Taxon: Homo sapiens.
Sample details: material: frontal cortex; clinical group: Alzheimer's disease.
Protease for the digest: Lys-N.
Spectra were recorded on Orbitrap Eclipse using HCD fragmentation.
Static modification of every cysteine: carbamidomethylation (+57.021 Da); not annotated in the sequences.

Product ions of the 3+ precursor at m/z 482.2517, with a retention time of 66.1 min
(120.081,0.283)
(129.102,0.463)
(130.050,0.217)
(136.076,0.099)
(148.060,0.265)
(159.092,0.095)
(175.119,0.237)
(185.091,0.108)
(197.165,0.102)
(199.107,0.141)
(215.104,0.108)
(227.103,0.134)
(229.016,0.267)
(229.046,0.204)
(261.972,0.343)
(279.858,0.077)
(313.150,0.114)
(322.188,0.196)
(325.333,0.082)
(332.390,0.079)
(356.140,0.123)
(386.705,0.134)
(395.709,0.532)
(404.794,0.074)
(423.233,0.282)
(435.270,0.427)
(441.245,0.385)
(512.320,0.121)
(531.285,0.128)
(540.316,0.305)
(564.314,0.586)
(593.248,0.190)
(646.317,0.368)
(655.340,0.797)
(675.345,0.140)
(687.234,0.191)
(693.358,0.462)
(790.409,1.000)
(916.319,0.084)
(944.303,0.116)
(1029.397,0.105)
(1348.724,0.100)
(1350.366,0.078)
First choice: KGGPTVDPEELFR (0.99)
Modifications: none; Theoretical neutral mass: 1443.7358 Da; Explained intensity: 62%; Bonds covered: 8 of 12; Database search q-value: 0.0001; Species: Homo sapiens; Measured neutral mass: 1443.733 Da; Stretches of unproven order: K1-T5
Peak labels: 175.12: y1; 322.19: y2; 435.27: y3; 564.31: y4; 693.36: y5; 790.41: y6; 395.71: y6++; 441.25: b5; 540.32: b6; 655.34: b7; 675.35: y5-H2O; 386.71: y6-H2O++; 423.23: b5-H2O; 512.32: a6; 199.11: int(PT); 215.10: int(VD); 227.10: int(PE); 313.15: int(GGPT); 120.08: Imm-F